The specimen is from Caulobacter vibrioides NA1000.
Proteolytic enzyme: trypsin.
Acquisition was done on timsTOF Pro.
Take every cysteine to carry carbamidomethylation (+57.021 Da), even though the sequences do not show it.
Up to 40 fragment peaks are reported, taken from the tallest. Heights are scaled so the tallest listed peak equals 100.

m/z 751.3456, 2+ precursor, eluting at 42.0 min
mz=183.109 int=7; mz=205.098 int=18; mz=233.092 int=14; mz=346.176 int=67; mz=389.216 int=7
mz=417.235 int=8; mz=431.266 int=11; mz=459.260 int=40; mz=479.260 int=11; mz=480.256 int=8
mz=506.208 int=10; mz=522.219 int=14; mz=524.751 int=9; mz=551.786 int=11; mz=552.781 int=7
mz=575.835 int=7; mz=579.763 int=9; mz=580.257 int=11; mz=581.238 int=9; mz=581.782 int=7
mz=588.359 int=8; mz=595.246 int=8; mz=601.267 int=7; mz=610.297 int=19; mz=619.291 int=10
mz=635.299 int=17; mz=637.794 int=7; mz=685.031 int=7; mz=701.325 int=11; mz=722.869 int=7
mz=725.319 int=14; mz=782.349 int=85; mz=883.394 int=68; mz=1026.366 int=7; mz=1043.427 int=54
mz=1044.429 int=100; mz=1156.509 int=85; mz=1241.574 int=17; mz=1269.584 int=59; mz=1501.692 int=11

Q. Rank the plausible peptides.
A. TMLLCTGDMGFGAK
P(correct): 99%

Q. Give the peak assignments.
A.
m/z 479.260: y5
m/z 610.297: y6
m/z 725.319: y7
m/z 782.349: y8
m/z 883.394: y9
m/z 1043.427: y10
m/z 522.219: y10 2+
m/z 1156.509: y11
m/z 1269.584: y12
m/z 635.299: y12 2+
m/z 233.092: b2
m/z 346.176: b3
m/z 459.260: b4
m/z 619.291: b5
m/z 205.098: a2
m/z 431.266: a4

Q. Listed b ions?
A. b2, b3, b4 and b5.

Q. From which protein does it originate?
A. Serine--tRNA ligase (serS, B8GX53), residues 374 to 387.